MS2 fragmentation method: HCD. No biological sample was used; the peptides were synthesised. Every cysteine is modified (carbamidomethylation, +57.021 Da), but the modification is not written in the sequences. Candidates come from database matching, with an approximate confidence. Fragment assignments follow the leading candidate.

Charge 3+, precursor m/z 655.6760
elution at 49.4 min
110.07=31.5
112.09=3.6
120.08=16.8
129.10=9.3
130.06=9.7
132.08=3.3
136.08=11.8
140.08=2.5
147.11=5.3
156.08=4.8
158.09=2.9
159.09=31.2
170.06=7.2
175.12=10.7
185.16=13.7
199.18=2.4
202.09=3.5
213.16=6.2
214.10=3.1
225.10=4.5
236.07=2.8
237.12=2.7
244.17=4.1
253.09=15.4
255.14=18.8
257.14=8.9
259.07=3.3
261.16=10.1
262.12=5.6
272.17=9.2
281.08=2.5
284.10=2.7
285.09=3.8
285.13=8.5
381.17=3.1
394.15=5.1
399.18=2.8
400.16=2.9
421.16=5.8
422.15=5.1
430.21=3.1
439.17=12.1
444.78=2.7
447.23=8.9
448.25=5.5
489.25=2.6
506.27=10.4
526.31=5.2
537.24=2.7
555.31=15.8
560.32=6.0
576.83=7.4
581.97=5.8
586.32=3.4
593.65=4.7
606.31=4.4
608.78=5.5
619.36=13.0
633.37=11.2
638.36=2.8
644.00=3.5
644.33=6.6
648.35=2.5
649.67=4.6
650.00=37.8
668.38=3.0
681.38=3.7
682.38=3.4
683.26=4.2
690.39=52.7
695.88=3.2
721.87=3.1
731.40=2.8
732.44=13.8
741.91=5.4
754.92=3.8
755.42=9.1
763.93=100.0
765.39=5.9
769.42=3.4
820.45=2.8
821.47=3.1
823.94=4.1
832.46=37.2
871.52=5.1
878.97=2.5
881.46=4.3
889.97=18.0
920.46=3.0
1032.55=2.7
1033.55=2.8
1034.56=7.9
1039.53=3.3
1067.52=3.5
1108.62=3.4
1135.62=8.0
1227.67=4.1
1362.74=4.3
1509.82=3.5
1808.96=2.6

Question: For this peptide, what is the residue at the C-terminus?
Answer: Arginine (R)

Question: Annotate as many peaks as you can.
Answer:
763.93  y12^2
690.39  y11^2
650.00  p-NH3^3
832.46  y13^2
110.07  imm. H
159.09  imm. W
255.14  y2-NH3
889.97  y14^2
120.08  imm. F
555.31  y13^3
253.09  int DH
732.44  y6
619.36  y5
439.17  b3
136.08  imm. Y
633.37  y10^2
175.12  y1
506.27  y4
272.17  y2
755.42  y12-NH3^2
257.14  int HF-CO
285.13  int HF
1135.62  y9-NH3
576.83  y9^2
765.39  b12-NH3^2
421.16  b3-H2O
262.12  int FN
608.78  b9-NH3^2
526.31  y8^2
871.52  y7-NH3
649.67  p-H2O^3
225.10  int DH-CO
881.46  y14-NH3^2
1362.74  y11-NH3
683.26  b5-NH3
823.94  y13-NH3^2
754.92  y12-H2O^2
681.38  y11-H2O^2
112.09  imm. R-NH3
1509.82  y12-NH3
721.87  b11-NH3^2
400.16  int DHF
158.09  y1-NH3
399.18  int HFN
284.10  b2-H2O
444.78  y7^2
489.25  y4-NH3

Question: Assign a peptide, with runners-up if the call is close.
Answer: WDHFNLTYRILSFPR
Confidence: 0.99